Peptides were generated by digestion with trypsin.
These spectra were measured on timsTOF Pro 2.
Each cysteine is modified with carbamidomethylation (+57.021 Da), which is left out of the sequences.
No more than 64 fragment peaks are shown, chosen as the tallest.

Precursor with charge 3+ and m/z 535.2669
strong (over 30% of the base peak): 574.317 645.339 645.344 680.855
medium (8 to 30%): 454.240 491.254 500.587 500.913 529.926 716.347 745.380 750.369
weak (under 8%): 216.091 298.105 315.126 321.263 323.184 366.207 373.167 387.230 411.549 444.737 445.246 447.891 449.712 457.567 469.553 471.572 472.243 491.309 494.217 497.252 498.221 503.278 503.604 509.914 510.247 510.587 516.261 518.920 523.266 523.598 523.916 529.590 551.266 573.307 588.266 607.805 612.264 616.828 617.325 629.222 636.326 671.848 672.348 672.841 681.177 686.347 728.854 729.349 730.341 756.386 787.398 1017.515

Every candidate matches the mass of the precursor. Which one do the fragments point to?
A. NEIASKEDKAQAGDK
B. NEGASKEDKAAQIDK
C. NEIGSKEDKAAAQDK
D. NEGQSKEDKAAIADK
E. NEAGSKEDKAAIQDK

E, that is, NEAGSKEDKAAIQDK. b and y ions matched: 4 for A, 13 for B, 5 for C, 4 for D and 16 for E.

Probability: 99%
Fragment annotation:
- b3-NH3, 298.105
- b3, 315.126
- y6++, 323.184
- y3-NH3, 373.167
- y7++, 387.230
- y8++, 444.737
- y13+++, 454.240
- y14+++, 497.252
- y4, 503.278
- precursor-NH3+++, 529.590
- b11++, 551.266
- y10++, 573.307
- y5, 574.317
- b12++, 607.805
- y11++, 616.828
- y12-H2O++, 636.326
- y12++, 645.339
- y6, 645.344
- y13-H2O++, 671.848
- y13-NH3++, 672.348
- y13++, 680.855
- b14++, 729.349
- y14++, 745.380
- y9, 1017.515